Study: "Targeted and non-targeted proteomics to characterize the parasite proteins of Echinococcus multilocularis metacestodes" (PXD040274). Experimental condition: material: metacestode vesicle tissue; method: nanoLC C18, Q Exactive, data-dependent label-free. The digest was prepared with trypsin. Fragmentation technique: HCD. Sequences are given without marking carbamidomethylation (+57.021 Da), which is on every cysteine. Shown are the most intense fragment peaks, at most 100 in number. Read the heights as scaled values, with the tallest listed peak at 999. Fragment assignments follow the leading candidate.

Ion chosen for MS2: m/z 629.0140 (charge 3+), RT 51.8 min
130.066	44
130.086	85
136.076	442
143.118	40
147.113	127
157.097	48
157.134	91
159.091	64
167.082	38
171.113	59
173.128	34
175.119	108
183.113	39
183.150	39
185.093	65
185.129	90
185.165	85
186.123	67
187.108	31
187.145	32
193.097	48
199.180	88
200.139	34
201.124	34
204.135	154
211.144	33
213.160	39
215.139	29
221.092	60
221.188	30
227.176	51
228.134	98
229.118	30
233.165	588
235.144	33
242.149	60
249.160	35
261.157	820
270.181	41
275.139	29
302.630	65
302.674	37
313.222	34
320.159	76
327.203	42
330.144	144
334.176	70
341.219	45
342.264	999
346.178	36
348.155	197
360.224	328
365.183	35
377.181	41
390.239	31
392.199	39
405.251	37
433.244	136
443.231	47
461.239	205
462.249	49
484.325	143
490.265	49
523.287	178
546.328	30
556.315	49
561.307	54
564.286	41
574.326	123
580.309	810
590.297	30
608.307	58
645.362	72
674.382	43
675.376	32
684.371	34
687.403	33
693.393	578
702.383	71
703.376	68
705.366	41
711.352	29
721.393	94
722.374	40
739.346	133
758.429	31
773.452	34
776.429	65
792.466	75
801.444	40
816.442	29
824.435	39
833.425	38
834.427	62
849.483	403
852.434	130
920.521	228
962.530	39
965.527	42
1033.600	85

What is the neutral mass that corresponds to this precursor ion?
Take the m/z, subtract 1.00728, multiply what remains by 3, and you get 1884.020 Da.

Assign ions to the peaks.
y_1-NH3 = 130.09 | Y immonium = 136.08 | int(IG-CO) = 143.12 | y_1 = 147.11 | int(GV) = 157.10 | int(LA-CO) = 157.13 | int(PS-H2O) = 167.08 | int(IG) = 171.11 | int(PS) = 185.09 | int(LA) = 185.13 | int(VI-CO) = 185.17 | y_2-H2O = 186.12 | y_2-NH3 = 187.11 | int(GY-CO) = 193.10 | int(LL-CO) = 199.18 | y_2 = 204.14 | int(VI) = 213.16 | int(GY) = 221.09 | int(LL) = 227.18 | int(AGV) = 228.13 | a_2 = 233.17 | int(LAG) = 242.15 | b_2 = 261.16 | int(GVI) = 270.18 | int(GYV) = 320.16 | int(GVIG) = 327.20 | int(PSY-H2O) = 330.14 | int(IGY) = 334.18 | int(LAGV) = 341.22 | int(PSY) = 348.16 | y_4 = 360.22 | int(GYVG) = 377.18 | int(YLL) = 390.24 | b_3 = 392.20 | int(VIGY) = 433.24 | int(PSYL) = 461.24 | y_5 = 523.29 | int(PSYLL) = 574.33 | y_6 = 580.31 | int(PSYLLA) = 645.36 | y_7 = 693.39 | a_6 = 711.35 | b_6 = 739.35 | y_8 = 792.47 | a_7 = 824.44 | b_7-H2O = 834.43 | y_9 = 849.48 | b_7 = 852.43 | y_10 = 920.52 | y_11 = 1033.60

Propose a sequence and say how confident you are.
#1 LFMPSYLLAGVIGYVGGK, 0.99

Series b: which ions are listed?
b2, b3, b6 and b7.

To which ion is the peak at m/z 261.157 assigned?
The peak at m/z 261.157 comes from b_2, that is, the first 2 residues (LF), charge 1+.

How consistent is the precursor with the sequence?
The m/z should be 629.0146 in theory, so the error is -0.9 ppm.

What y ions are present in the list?
y1, y2, y4, y5, y6, y7, y8, y9, y10 and y11.